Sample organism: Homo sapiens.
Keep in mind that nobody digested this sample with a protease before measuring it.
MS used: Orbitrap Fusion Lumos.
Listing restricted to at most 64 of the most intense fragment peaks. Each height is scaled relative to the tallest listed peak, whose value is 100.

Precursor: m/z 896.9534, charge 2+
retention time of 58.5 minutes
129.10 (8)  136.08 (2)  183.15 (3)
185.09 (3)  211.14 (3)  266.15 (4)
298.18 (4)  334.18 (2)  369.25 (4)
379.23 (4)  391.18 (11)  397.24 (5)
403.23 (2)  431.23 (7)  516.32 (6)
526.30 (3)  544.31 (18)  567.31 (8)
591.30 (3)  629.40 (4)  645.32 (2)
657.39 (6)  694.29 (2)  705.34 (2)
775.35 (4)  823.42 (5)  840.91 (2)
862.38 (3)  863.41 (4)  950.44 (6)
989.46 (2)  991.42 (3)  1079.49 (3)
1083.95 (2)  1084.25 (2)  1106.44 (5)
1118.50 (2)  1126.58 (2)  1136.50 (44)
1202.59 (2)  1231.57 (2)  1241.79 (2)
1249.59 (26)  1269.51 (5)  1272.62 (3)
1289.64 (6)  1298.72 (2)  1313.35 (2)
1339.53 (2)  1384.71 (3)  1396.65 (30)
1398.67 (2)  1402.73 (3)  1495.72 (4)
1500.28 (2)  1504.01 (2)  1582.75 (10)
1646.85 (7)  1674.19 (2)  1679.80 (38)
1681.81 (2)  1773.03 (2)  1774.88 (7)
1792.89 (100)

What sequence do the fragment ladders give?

From precursor m/z 896.9534 and charge 2+, the neutral mass comes to 1791.892 Da.

The y-ion series, read from the C-terminus, with a start of 19.018 (water plus a proton):
y 391.18: +372.16 = possibly W + W
y 591.30: +200.12 = a gap that could be L/I + S, or T + V
y 705.34: +114.04 = N
y 863.41: +158.07 = a gap that could be A + S, or G + T
y 950.44: +87.03 = S
y 1079.49: +129.05 = E
y 1136.50: +57.01 = G
y 1249.59: +113.09 = L/I
y 1396.65: +147.06 = F
y 1495.72: +99.07 = V
y 1582.75: +87.03 = S
y 1679.80: +97.05 = P
How far from the last y ion to MH+? 113.10 = L/I

b ladder, starting at 1.007 for a proton, read from the N-terminus:
b2 211.14: +210.13 = a gap that could be L/I + P
b3 298.18: +87.04 = S
b4 397.24: +99.06 = V
b5 544.31: +147.07 = F
b6 657.39: +113.08 = L/I
b 1202.59: +545.20 = a stretch of undetermined residues
b 1289.64: +87.05 = S

b 1289.64 plus y 391.18 differs from the neutral mass plus two protons by 113.09 = L/I

Together the steps give LPSVFLGES<158.07>NSL<372.16>, with each open stretch written as its mass. Any L could be I.

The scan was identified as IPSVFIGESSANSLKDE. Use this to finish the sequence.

158.07 = SA (calculated 158.069)
372.16 = KDE (calculated 372.164)
Its calculated mass is 1791.889 Da, and the precursor gives 1791.892.

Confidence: 0.99
Peak annotations: 391.18: y3, 591.30: y5, 705.34: y6, 863.41: y8, 950.44: y9, 1079.49: y10, 1136.50: y11, 1249.59: y12, 1396.65: y13, 1495.72: y14, 1582.75: y15, 1679.80: y16, 211.14: b2, 298.18: b3, 397.24: b4, 544.31: b5, 657.39: b6, 1202.59: b12, 1289.64: b13, 823.42: b16^2+, 1118.50: y11-18, 1231.57: y12-18, 379.23: b4-18, 526.30: b5-18, 1272.62: b13-17, 1384.71: b14-18, 183.15: a2, 369.25: a4, 516.32: a5, 629.40: a6, 1792.89: precursor, 185.09: internal PS, 334.18: internal SVF, 431.23: internal PSVF